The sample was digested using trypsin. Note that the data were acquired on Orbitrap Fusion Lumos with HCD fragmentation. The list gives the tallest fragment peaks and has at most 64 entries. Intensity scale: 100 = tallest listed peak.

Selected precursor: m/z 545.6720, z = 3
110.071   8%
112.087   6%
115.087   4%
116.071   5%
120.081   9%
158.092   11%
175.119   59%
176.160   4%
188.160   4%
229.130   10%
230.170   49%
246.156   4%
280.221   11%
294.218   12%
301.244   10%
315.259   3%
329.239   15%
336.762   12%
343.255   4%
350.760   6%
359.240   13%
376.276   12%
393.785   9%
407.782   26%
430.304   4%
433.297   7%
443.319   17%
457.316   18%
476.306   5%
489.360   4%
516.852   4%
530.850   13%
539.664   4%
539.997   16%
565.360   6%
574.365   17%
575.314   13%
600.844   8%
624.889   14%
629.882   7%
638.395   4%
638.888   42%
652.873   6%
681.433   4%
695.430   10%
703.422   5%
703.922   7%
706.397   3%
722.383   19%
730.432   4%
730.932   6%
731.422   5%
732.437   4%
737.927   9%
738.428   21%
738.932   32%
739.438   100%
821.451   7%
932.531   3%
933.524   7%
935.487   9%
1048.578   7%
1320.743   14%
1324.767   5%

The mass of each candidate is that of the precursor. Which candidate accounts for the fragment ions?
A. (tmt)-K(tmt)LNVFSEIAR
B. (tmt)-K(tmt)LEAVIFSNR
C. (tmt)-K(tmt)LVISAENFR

A, which is (tmt)-K(tmt)LNVFSEIAR. Series b and y, matched ions: 16 for A, 6 for B and 6 for C.

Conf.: 99%
What each peak is:
175.119  y1
230.170  cleaved tag
638.888  b7 2+
407.782  b3 2+
722.383  y6
457.316  b4 2+
574.365  b6 2+
539.997  precursor-NH3 3+
530.850  b5 2+
359.240  y3
575.314  y5
294.218  b1 2+
158.092  y1-NH3
229.130  y2-NH3
695.430  b8 2+
935.487  y8
120.081  immonium F
821.451  y7
629.882  b7-H2O 2+
1048.578  y9
350.760  b2 2+
565.360  b6-H2O 2+
112.087  immonium R-NH3
539.664  precursor-H2O 3+
246.156  y2